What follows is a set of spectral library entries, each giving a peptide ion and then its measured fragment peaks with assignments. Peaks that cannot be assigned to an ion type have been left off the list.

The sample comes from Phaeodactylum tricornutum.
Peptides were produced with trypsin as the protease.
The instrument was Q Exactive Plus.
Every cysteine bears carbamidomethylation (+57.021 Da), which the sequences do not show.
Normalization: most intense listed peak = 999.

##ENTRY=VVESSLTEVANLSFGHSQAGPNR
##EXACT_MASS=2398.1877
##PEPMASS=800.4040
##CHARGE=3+
m/z  int  assignment
171.148  999  a2
173.128  115  internal SL-28
175.118  212  y1
183.112  63  internal SL-18
197.127  75  internal LT-18
199.070  84  internal ES-18
199.143  558  b2
201.123  199  internal SL
213.085  70  internal TE-18
215.138  86  internal LT
217.081  65  internal ES
228.133  181  internal NL
229.117  152  internal VE
231.096  160  internal TE
285.154  99  internal VAN
289.159  62  y2
328.186  88  b3
330.165  94  internal TEV
386.211  78  y3
443.236  237  y4
514.272  198  y5
579.271  102  y11^2
635.816  66  y12^2
642.325  88  y6
692.835  89  y13^2
728.353  243  y14^2
729.362  334  y7
777.888  179  y15^2
842.406  113  y16^2
866.417  180  y8
884.425  108  y17-17^2
892.935  179  y17^2
923.441  353  y9
949.474  99  y18^2
1028.002  69  y20-17^2
1070.508  291  y10
1092.518  63  y21-17^2
1101.026  95  y21^2
1157.542  596  y11
1270.620  193  y12
1384.665  253  y13
1455.705  334  y14
1554.757  104  y15
END
Posterior probability: 0.99